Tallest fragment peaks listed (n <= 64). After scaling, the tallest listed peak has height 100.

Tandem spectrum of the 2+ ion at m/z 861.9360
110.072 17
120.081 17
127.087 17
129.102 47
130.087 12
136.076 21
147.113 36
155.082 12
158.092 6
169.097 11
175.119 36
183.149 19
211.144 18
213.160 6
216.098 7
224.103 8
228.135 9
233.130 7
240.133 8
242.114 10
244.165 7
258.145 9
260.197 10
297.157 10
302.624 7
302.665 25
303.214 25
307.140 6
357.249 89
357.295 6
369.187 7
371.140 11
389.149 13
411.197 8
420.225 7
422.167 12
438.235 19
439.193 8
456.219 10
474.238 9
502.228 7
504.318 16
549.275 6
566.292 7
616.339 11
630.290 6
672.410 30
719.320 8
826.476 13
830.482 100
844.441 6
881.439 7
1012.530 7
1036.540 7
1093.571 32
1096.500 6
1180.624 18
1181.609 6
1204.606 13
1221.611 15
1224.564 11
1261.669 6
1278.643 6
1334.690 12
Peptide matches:
- GPSM(ox)LQGSYNPAFPLK: 0.99
Chemical formula: C78H119N19O23S
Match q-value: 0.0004
Protein: 6-phosphogluconate dehydrogenase NADP-binding domain-containing protein (LOC100821332, I1IAM3)
Residues: 219-234
Species: Brachypodium distachyon
Precursor neutral mass: 1721.857 Da
Residues the ladder does not order: G1-P2, S8-N10, P11-A12
Peak labels:
120.081,imm(F)
127.087,a2
129.102,y1-H2O
130.087,y1-NH3
136.076,imm(Y)
147.113,y1
155.082,b2
224.103,b3-H2O
242.114,b3
260.197,y2
357.249,y3
371.140,b4-H2O
389.149,b4
422.167,int. GSYN
438.235,b5-CH4SO
474.238,a5
502.228,b5
504.318,y4
566.292,b6-CH4SO
630.290,b6
672.410,y6
1036.540,y9
1093.571,y10
1204.606,y11-NH3
1221.611,y11
1334.690,y12

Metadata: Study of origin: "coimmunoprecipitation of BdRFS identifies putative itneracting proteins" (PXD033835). Derived from Brachypodium distachyon. Conditions of this sample: material: leaf; health: healthy; extract: co-immunoprecipitation eluate, in-gel trypsin digest. The peptides come from proteins digested with trypsin. Data were collected with HCD fragmentation on Q Exactive HF.